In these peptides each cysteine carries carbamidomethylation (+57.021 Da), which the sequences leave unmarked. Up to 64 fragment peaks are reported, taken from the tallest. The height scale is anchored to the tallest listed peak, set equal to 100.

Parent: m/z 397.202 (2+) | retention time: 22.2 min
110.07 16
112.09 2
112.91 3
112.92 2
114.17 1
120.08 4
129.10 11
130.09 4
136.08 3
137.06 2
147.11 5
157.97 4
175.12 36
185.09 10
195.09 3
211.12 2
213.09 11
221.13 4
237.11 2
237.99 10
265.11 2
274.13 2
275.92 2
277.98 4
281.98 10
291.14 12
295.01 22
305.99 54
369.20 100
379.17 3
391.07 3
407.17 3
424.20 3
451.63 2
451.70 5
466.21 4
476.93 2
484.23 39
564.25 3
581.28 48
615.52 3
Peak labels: 175.12 = y1, 369.20 = y3, 484.23 = y4, 581.28 = y5, 291.14 = y5++, 466.21 = y4-H2O, 564.25 = y5-NH3, 185.09 = internal PD-CO, 195.09 = internal GH, 213.09 = internal PD, 407.17 = internal PDGH, 110.07 = immonium H, 112.09 = immonium R-NH3
Best match: [Acetyl]-GIPDGHR, probability 0.95
Modifications: acetylation on the N-terminus | Formula: C33H52N12O11 | Calculated monoisotopic mass: 792.3879 Da | Taxon: Homo sapiens | Precursor neutral mass: 792.389 Da

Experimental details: Origin (species): Homo sapiens. Proteins were cut into peptides with trypsin. Fragmentation | HCD.